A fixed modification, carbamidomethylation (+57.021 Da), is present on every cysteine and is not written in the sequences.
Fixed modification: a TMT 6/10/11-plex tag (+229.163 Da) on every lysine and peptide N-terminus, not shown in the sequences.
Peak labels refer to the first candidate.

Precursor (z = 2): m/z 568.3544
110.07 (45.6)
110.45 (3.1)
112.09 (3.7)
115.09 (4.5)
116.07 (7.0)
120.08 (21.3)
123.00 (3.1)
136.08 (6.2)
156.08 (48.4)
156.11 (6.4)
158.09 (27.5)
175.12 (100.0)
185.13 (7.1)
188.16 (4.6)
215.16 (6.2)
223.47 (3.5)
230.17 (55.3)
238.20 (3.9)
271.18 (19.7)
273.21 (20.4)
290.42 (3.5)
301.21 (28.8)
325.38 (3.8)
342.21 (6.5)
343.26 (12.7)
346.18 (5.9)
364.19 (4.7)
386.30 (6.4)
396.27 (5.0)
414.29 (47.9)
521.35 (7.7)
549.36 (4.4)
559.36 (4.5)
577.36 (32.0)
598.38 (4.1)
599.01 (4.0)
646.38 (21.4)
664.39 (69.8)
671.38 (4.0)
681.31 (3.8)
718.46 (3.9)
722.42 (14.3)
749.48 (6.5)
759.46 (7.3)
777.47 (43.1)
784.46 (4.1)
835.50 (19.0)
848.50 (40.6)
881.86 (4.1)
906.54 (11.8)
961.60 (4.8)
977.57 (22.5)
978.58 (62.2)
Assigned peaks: 175.12 y1+ +R, 559.36 y5+, 722.42 y6+ +Y, 835.50 y7+ +L, 301.21 b1+ +A, 414.29 b2+ +L, 577.36 b3+ +Y, 664.39 b4+ +S, 777.47 b5+ +L, 848.50 b6+ +A, 961.60 b7+ +L, 158.09 y1-NH3+, 271.18 y2-NH3+, 342.21 y3-NH3+, 646.38 b4-H2O+, 759.46 b5-H2O+, 273.21 a1+, 386.30 a2+, 549.36 a3+, 749.48 a5+, 185.13 internal LA, 346.18 internal LYS-H2O, 364.19 internal LYS, 112.09 Imm-R-NH3, 136.08 Imm-Y, 230.17 tag ion
Proposed peptides:
#1 ALYSLALR - 99%
Mods: only the fixed ones; Calculated mass: 1134.6964 Da; Bonds covered: 7 of 7; Source protein: Non-receptor tyrosine-protein kinase TNK1 (TNK1, Q13470); Organism: Homo sapiens; Precursor neutral mass: 1134.694 Da; Residues whose order the peaks leave open: none

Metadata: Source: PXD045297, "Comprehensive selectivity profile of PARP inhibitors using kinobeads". Sample organism: Homo sapiens. Recorded for this sample: material: lysate mix of HEK293, K-562, HepG2 cells and placenta; method: kinobeads pull-down, TMT labelled. Cleaved with trypsin.